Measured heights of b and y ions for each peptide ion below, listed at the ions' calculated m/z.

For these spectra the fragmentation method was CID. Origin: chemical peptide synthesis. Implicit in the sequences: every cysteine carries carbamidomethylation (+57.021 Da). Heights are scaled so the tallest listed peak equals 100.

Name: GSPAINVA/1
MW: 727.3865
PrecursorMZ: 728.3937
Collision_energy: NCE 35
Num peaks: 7
313.151 2 b4
416.250 2 y4
426.235 14 b5
540.278 13 b6
584.340 35 y6
639.346 100 b7
671.372 3 y7

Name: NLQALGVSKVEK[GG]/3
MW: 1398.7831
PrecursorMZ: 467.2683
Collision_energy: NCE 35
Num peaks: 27
228.134 21 b2
245.137 1 y3++
261.156 13 y1
309.184 2 y4++
352.701 7 y5++
356.193 10 b3
390.198 15 y2
402.235 7 y6++
427.230 7 b4
430.745 16 y7++
456.269 21 b9++
487.287 13 y8++
489.267 8 y3
505.803 16 b10++
522.806 34 y9++
540.314 8 b5
570.325 4 b11++
586.835 100 y10++
597.336 6 b6
617.362 2 y4
643.377 20 y11++
696.404 3 b7
704.394 13 y5
783.436 2 b8
803.462 1 y6
860.484 5 y7
911.531 1 b9

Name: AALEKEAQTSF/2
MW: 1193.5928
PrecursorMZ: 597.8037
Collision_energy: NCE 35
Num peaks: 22
253.118 33 y2
256.166 9 b3
354.166 41 y3
357.195 4 b7++
385.208 17 b4
421.224 4 b8++
471.748 15 b9++
482.225 46 y4
513.303 10 b5
515.264 54 b10++
526.767 70 y9++
553.262 11 y5
562.285 4 y10++
642.346 15 b6
682.304 11 y6
713.383 63 b7
810.399 25 y7
841.441 100 b8
939.442 20 y8
942.489 51 b9
1029.521 22 b10
1052.526 7 y9

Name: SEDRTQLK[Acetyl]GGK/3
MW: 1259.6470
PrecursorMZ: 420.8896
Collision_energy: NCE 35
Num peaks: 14
217.082 11 b2
261.156 5 y3
272.676 2 y5++
332.109 1 b3
336.706 1 y6++
359.162 4 b6++
415.704 3 b7++
431.261 7 y4
465.280 4 y8++
500.757 3 b8++
522.793 100 y9++
544.345 9 y5
587.315 5 y10++
717.316 2 b6

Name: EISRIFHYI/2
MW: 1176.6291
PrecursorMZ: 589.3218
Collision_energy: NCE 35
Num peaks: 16
243.134 1 b2
295.165 26 y2
424.742 2 y6++
432.224 16 y3
442.243 82 b7++
468.259 3 y7++
486.267 6 b4
523.775 100 b8++
524.801 36 y8++
579.293 4 y4
599.351 5 b5
692.377 3 y5
746.420 23 b6
848.478 1 y6
883.478 59 b7
935.510 9 y7

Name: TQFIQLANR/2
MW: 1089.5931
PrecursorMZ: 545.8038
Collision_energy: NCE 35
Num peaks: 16
175.119 3 y1
230.114 33 b2
289.162 12 y2
360.199 18 y3
377.182 22 b3
431.251 3 y7++
473.283 21 y4
490.266 13 b4
495.280 3 y8++
601.342 36 y5
618.325 6 b5
714.426 34 y6
731.409 9 b6
802.446 6 b7
861.494 100 y7
916.489 2 b8

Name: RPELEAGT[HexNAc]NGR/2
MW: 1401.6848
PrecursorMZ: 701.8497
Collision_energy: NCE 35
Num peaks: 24
232.140 2 y2
254.161 46 b2
346.183 4 y3
383.204 30 b3
454.209 2 y7++
496.288 10 b4
510.751 1 y8++
529.262 5 b8++
575.273 20 y9++
586.283 4 b9++
623.799 3 y10++
625.330 77 b5
650.310 5 y4
696.367 4 b6
707.332 3 y5
753.389 5 b7
778.369 100 y6
907.412 12 y7
1020.496 75 y8
1057.516 1 b8
1149.538 56 y9
1171.559 6 b9
1228.580 13 b10
1246.591 95 y10

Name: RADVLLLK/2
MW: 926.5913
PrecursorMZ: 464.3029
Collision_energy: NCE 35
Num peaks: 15
147.113 14 y1
228.146 1 b2
243.686 2 y4++
260.197 22 y2
334.708 2 b6++
343.172 21 b3
373.281 8 y3
442.241 5 b4
486.365 2 y4
555.325 32 b5
585.433 19 y5
668.409 100 b6
700.460 1 y6
771.497 2 y7
781.493 82 b7